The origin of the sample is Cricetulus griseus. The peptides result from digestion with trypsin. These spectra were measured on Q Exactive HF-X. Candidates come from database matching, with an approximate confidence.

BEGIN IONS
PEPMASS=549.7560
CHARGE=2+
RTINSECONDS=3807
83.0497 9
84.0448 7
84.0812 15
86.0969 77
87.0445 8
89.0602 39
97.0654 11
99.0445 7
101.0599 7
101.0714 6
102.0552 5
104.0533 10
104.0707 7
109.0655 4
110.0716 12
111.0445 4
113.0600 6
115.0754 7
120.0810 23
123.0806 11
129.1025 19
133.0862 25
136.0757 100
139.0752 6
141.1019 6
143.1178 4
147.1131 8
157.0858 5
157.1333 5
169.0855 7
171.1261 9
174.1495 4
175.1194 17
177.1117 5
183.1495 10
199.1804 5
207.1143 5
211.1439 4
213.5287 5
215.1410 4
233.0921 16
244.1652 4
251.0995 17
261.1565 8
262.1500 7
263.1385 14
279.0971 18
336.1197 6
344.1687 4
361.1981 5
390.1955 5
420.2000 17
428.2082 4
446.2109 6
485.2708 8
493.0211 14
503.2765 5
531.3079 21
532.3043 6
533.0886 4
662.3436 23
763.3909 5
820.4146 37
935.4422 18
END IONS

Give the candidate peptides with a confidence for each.
YN(+0.98)GTMGLWR (prob. 0.99)

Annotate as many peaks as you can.
ion	m/z
imm(L/I)	86.0969
imm(M)	104.0533
imm(Y)	136.0757
y1	175.1194
a2	251.0995
b2	279.0971
b3	336.1197
y2-NH3	344.1687
y2	361.1981
y4	531.3079
y5	662.3436
y6	763.3909
y7	820.4146
y8	935.4422

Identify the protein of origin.
Claudin domain-containing protein 1 (Cldnd1, A0A3L7HS96), residues 71 to 79 (shared; other genes: 1).

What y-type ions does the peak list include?
y1, y2, y4, y5, y6, y7 and y8.

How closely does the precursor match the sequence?
Calculation gives m/z 549.7555, hence an error of +0.9 ppm.

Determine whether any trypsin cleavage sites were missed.
None were missed.